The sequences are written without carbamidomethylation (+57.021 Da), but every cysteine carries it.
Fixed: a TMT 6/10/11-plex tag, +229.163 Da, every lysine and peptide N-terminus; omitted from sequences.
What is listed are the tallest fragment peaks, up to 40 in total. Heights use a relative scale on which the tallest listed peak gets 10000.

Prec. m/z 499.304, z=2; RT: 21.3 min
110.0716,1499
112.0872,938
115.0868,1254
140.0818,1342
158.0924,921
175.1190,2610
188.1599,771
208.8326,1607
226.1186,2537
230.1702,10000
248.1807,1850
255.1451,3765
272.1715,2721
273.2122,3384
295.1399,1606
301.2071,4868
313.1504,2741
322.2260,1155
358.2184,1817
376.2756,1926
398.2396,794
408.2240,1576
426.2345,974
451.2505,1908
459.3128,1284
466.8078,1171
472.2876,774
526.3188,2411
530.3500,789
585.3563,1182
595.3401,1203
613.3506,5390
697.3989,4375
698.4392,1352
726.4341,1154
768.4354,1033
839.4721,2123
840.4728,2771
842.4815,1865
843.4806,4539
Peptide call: APQSIPR
Match probability: 98%
PTMs: only the fixed ones | Bond coverage: 5 of 6 | Organism: Homo sapiens | Observed mass: 996.593 Da | Order not shown by the fragments: P2-Q3
Peaks accounted for: 175.1190: y(1) +R, 272.1715: y(2) +P, 472.2876: y(4) +SI, 697.3989: y(6) +PQ, 301.2071: b(1) +A, 526.3188: b(3) +PQ, 613.3506: b(4) +S, 726.4341: b(5) +I, 158.0924: y(1)-NH3, 255.1451: y(2)-NH3, 595.3401: b(4)-H2O, 273.2122: a(1), 585.3563: a(4), 698.4392: a(5), 295.1399: int. PQS-H2O, 313.1504: int. PQS, 426.2345: int. PQSI, 112.0872: R-NH3 immonium, 230.1702: intact tag

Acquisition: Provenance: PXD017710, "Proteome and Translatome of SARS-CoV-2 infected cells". This one is from Homo sapiens. Sample details: run type: fraction series; material: cells; fraction: 4. Digestion was done with trypsin. Spectra were acquired by HCD fragmentation; the instrument was Q Exactive HF.